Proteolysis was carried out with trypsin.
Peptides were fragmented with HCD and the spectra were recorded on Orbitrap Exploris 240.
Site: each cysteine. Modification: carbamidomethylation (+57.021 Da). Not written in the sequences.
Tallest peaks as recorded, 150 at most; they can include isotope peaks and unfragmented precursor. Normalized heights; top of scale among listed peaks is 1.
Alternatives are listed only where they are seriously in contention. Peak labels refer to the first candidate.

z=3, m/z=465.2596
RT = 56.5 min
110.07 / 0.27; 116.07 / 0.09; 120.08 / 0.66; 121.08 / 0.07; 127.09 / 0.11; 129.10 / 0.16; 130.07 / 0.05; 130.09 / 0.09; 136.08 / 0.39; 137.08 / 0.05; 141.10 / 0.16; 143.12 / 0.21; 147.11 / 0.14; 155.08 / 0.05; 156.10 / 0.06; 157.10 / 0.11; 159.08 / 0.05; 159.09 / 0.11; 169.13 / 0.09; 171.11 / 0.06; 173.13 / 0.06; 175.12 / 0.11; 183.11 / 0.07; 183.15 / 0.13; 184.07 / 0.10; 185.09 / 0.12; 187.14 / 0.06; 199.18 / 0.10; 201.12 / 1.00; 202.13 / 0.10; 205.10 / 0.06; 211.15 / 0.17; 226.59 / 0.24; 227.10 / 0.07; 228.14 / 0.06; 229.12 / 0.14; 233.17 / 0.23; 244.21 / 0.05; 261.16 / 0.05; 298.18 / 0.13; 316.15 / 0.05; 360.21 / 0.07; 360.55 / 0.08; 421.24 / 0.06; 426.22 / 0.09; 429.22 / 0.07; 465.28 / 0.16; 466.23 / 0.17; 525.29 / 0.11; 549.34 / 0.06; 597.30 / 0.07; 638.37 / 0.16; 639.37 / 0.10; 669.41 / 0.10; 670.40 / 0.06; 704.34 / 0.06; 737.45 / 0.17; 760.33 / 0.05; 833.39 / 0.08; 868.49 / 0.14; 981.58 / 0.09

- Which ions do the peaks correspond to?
  175.12: y1; 426.22: y3; 525.29: y4; 638.37: y5; 737.45: y6; 868.49: y7; 981.58: y8; 229.12: b2; 316.15: b3; 205.10: y3-NH3++; 201.12: a2; 298.18: int. ISP; 429.22: int. SPLM; 110.07: imm(H); 202.13: a2 M+1; 639.37: y5 M+1

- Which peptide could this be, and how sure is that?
  1) DISPLMVLVHNR: very high, 99%

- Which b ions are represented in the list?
  b2 and b3.

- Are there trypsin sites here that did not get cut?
  No site was missed.

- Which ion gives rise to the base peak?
  The peak at m/z 201.12 comes from a2, that is, the first 2 residues (DI), charge 1+, minus CO.